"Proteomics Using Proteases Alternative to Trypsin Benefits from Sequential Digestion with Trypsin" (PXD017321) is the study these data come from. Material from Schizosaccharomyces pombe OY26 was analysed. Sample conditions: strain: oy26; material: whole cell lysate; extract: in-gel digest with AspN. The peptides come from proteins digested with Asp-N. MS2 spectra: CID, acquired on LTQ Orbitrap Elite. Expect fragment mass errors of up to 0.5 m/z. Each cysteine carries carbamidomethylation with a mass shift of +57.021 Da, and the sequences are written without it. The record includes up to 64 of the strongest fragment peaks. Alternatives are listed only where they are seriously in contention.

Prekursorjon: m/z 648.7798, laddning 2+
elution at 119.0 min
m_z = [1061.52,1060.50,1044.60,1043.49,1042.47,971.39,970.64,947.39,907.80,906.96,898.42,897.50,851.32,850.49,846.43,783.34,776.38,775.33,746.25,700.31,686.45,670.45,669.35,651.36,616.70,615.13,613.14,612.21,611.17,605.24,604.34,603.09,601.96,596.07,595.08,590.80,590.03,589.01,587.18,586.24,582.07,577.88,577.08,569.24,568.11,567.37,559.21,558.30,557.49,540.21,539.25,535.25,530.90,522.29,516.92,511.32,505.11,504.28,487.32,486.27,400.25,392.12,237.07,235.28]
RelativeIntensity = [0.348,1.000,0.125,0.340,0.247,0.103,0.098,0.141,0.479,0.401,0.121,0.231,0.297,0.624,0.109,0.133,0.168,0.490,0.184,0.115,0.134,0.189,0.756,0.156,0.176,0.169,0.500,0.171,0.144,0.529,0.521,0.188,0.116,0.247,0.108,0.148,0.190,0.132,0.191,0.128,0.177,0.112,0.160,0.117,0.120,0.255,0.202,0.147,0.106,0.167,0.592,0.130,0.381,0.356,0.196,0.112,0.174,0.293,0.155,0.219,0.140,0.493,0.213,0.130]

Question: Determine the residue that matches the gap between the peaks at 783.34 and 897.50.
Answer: Delta = 114.16; match: asparagine (N) (residue mass 114.04).

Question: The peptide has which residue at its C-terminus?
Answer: The residue is alanine (A).

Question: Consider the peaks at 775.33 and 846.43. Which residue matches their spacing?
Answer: The peaks are 71.10 apart, matching alanine (A) with residue mass 71.04.

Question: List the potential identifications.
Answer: DFSTAFNNYFA (confidence 0.99)

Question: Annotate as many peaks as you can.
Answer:
* 237.07 = y(2)+
* 400.25 = y(3)+
* 775.33 = y(6)+
* 846.43 = y(7)+
* 947.39 = y(8)+
* 522.29 = b(5)+
* 669.35 = b(6)+
* 783.34 = b(7)+
* 897.50 = b(8)+
* 1060.50 = b(9)+
* 504.28 = b(5)-H2O+
* 651.36 = b(6)-H2O+
* 1042.47 = b(9)-H2O+
* 1043.49 = b(9)-NH3+
* 670.45 = b(6)+ iso1
* 776.38 = y(6)+ iso1
* 898.42 = b(8)+ iso1
* 1044.60 = b(9)-NH3+ iso1
* 1061.52 = b(9)+ iso1

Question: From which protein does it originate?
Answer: Endocytosis protein end4 (end4, Q9P6L5), residues 737 to 747.

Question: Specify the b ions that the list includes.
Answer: b5, b6, b7, b8 and b9.

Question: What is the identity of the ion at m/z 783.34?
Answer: The peak at m/z 783.34 is the ion b(7)+, which here means the first 7 residues (DFSTAFN), charge 1+.